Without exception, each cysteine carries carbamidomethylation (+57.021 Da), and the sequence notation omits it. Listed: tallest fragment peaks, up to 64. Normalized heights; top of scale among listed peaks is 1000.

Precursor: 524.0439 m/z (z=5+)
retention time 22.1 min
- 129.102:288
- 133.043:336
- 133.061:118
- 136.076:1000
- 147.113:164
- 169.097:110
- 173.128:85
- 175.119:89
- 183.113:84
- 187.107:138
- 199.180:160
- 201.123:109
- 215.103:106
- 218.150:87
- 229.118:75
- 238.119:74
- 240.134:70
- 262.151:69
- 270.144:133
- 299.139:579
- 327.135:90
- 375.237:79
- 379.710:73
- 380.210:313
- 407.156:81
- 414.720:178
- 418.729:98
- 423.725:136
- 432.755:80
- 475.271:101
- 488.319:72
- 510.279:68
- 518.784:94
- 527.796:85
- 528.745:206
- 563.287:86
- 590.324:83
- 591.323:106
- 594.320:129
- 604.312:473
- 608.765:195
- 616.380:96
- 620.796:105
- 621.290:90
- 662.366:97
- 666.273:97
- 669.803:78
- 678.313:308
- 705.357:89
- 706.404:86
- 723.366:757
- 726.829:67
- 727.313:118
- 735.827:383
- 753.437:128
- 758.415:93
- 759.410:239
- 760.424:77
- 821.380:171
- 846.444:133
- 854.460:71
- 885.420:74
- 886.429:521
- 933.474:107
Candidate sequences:
  EKKPEELISCADCGNSGHPSCLK (0.90)
Mods: only the fixed ones
Molecular formula: C106H174N32O39S3
Calculated monoisotopic mass: 2615.1778 Da
Backbone bonds with an ion: 8 of 22
Taxon: Homo sapiens
Observed mass: 2615.183 Da
Order not shown by the fragments: E1-L7, I8-S9, C10-A11, G14-N15, S16-H18, P19-L22
Fragment assignments:
- 129.102:288 <y_1-H2O>
- 133.043:336 <C(cam) immonium>
- 133.061:118 <?>
- 136.076:1000 <?>
- 147.113:164 <y_1>
- 169.097:110 <?>
- 173.128:85 <?>
- 175.119:89 <?>
- 183.113:84 <?>
- 187.107:138 <?>
- 199.180:160 <?>
- 201.123:109 <?>
- 215.103:106 <?>
- 218.150:87 <?>
- 229.118:75 <?>
- 238.119:74 <?>
- 240.134:70 <b_2-H2O>
- 262.151:69 <?>
- 270.144:133 <?>
- 299.139:579 <?>
- 327.135:90 <?>
- 375.237:79 <?>
- 379.710:73 <?>
- 380.210:313 <?>
- 407.156:81 <?>
- 414.720:178 <?>
- 418.729:98 <b_7-H2O^2+>
- 423.725:136 <?>
- 432.755:80 <?>
- 475.271:101 <b_8-H2O^2+>
- 488.319:72 <?>
- 510.279:68 <?>
- 518.784:94 <b_9-H2O^2+>
- 527.796:85 <b_9^2+>
- 528.745:206 <y_10^2+>
- 563.287:86 <?>
- 590.324:83 <?>
- 591.323:106 <?>
- 594.320:129 <b_5-H2O>
- 604.312:473 <y_5>
- 608.765:195 <y_11^2+>
- 616.380:96 <?>
- 620.796:105 <?>
- 621.290:90 <?>
- 662.366:97 <?>
- 666.273:97 <y_12^2+>
- 669.803:78 <?>
- 678.313:308 <?>
- 705.357:89 <?>
- 706.404:86 <?>
- 723.366:757 <b_6-H2O>
- 726.829:67 <?>
- 727.313:118 <?>
- 735.827:383 <?>
- 753.437:128 <?>
- 758.415:93 <?>
- 759.410:239 <?>
- 760.424:77 <?>
- 821.380:171 <?>
- 846.444:133 <?>
- 854.460:71 <b_7>
- 885.420:74 <y_8>
- 886.429:521 <?>
- 933.474:107 <?>

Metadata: Biological source: Homo sapiens. Enzyme used for proteolysis: trypsin. The measurements used Orbitrap Exploris 480 as the mass spectrometer and HCD for fragmentation.